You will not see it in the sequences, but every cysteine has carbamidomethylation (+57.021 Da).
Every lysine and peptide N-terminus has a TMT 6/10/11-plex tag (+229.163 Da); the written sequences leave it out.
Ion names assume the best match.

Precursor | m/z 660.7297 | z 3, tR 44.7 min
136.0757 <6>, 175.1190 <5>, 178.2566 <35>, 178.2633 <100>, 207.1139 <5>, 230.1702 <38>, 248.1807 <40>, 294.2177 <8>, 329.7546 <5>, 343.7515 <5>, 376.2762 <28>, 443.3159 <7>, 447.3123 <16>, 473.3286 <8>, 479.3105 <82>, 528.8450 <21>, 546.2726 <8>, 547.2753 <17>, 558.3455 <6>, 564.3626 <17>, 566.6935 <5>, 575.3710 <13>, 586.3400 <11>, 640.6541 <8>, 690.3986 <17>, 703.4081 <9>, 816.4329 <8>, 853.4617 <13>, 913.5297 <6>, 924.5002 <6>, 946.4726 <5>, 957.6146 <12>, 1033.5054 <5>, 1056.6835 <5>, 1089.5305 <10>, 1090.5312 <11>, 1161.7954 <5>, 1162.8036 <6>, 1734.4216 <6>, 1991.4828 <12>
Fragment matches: 376.2762 -> y1 +K, 447.3123 -> y2 +A, 575.3710 -> y3 +Q, 690.3986 -> y4 +D, 853.4617 -> y5 +Y, 924.5002 -> y6 +A, 294.2177 -> b1++ +K, 343.7515 -> b2++ +V, 957.6146 -> b5 +VGD, 479.3105 -> b5++, 1056.6835 -> b6 +V, 528.8450 -> b6++, 564.3626 -> b7++ +A, 703.4081 -> b9++ +YD, 558.3455 -> y3-NH3, 136.0757 -> imm. Y, 230.1702 -> intact tag
Best hit: KVVGDVAYDQAK, near certain
Modified residues: only the fixed ones; Formula: C81[13C]12H153N18[15N]3O25; Calculated monoisotopic mass: 1979.1660 Da; Bonds covered: 9 of 11; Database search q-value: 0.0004; Precursor neutral mass: 1979.167 Da; Residues the ladder does not order: V3-D5

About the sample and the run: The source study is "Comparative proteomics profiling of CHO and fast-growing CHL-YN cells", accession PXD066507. Species of origin: Cricetulus griseus. Sample conditions: tmt channels: CHO-K1-IgG cells, CHL-YN-IgG cells, lung tissue (triplicates); fraction: 23. Proteins were subjected to digestion with trypsin. Instrument: Orbitrap Fusion Lumos; fragmentation: HCD.